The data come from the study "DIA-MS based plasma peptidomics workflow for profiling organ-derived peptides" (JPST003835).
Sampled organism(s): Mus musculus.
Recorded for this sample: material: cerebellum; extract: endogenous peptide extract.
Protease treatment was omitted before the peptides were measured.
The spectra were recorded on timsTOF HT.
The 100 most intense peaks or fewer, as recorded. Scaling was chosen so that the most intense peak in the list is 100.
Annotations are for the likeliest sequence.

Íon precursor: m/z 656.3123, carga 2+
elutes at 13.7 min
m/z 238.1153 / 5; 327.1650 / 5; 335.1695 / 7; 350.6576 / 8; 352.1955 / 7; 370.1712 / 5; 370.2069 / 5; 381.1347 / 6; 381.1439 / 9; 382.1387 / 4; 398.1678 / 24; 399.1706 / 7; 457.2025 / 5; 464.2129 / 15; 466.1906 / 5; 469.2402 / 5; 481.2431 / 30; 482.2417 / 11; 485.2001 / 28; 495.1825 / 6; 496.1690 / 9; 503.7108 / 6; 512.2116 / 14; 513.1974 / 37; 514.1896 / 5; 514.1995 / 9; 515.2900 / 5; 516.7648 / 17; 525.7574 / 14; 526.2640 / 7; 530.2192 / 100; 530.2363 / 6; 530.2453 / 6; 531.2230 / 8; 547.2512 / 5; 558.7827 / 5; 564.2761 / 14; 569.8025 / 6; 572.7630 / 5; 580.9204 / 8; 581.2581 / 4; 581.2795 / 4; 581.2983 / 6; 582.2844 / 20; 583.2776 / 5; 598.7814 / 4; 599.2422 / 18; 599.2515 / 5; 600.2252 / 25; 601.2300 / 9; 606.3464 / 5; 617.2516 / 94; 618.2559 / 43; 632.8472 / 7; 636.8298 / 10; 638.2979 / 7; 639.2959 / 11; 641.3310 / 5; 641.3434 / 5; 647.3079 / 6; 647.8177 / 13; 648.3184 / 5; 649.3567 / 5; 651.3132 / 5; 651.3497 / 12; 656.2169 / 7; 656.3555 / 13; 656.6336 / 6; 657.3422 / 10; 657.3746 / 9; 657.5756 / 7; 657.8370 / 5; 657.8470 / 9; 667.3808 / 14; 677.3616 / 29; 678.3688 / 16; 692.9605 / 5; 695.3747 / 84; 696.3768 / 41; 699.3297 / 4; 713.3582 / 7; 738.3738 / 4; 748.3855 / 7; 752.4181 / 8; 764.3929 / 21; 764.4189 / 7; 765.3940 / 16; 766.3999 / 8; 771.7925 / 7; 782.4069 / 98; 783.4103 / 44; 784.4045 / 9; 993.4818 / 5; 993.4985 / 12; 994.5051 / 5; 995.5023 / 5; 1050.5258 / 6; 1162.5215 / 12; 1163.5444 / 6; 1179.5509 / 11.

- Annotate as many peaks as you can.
  530.2192 [y5], 617.2516 [y6 +S], 481.2431 [b5], 582.2844 [b6 +T], 695.3747 [b7 +L], 782.4069 [b8 +S], 993.4985 [b10 +PN], 1050.5258 [b11 +G], 1179.5509 [b12 +E], 512.2116 [y5-18], 513.1974 [y5-17], 599.2422 [y6-18], 600.2252 [y6-17], 335.1695 [b4-18], 464.2129 [b5-17], 564.2761 [b6-18], 677.3616 [b7-18], 764.3929 [b8-18], 1162.5215 [b12-17], 667.3808 [a7], 647.3079 [p-18^2], 327.1650 [int PTQ], 398.1678 [int PNGE], 399.1706 [int PNGE M+1], 482.2417 [b5 M+1], 514.1995 [y5-17 M+1], 531.2230 [y5 M+1], 601.2300 [y6-17 M+1], 618.2559 [y6 M+1], 678.3688 [b7-18 M+1], 696.3768 [b7 M+1], 765.3940 [b8-18 M+1], 766.3999 [b8-18 M+2], 783.4103 [b8 M+1], 994.5051 [b10 M+1], 995.5023 [b10 M+2]

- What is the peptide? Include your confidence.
  #1 PGPTQTLSPNGEN (very high, 99%)

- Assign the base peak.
  m/z 530.2192: y5, the last 5 residues (PNGEN), charge 1+.

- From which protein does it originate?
  Microtubule-associated protein RP/EB family member 2 (Mapre2, Q8R001), residues 2 to 14.